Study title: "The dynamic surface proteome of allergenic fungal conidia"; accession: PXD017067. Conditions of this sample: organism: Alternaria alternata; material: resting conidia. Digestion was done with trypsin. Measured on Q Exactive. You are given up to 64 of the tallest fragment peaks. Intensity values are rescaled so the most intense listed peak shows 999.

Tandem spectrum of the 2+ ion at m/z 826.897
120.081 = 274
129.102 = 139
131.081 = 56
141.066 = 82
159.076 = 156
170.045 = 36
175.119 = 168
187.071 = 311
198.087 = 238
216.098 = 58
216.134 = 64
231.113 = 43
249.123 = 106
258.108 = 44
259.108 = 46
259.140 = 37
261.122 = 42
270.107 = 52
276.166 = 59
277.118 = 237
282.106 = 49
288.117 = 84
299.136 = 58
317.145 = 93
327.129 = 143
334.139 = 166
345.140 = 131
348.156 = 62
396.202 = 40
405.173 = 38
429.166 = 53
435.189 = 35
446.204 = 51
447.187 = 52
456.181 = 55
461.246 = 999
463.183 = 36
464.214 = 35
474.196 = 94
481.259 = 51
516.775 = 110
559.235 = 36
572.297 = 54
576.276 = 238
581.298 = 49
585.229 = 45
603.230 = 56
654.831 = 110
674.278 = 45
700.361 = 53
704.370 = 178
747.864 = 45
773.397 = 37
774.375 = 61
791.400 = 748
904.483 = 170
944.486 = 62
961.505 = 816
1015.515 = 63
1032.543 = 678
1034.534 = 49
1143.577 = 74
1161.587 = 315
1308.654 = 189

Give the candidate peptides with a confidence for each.
1. GTGEFEAGISKDGQTR [near certain, 99%]

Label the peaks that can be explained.
immonium F 120.081
a2 131.081
b2-H2O 141.066
b2 159.076
y1 175.119
internal GE 187.071
b3-H2O 198.087
b3 216.098
internal SK 216.134
internal EF-CO 249.123
internal EAG 258.108
internal EF-H2O 259.108
y2-NH3 259.140
internal TGE-H2O 270.107
y2 276.166
internal EF 277.118
internal TGE 288.117
a4 317.145
b4-H2O 327.129
internal GEF 334.139
b4 345.140
internal FEA 348.156
internal TGEF 435.189
y4 461.246
internal GEFE 463.183
b5-H2O 474.196
y9++ 481.259
y10++ 516.775
y11-H2O++ 572.297
y5 576.276
y11++ 581.298
y12++ 654.831
b7-H2O 674.278
y6 704.370
y14++ 747.864
y7-H2O 773.397
y7-NH3 774.375
y7 791.400
y8 904.483
y9-NH3 944.486
y9 961.505
y10-NH3 1015.515
y10 1032.543
y11-H2O 1143.577
y11 1161.587
y12 1308.654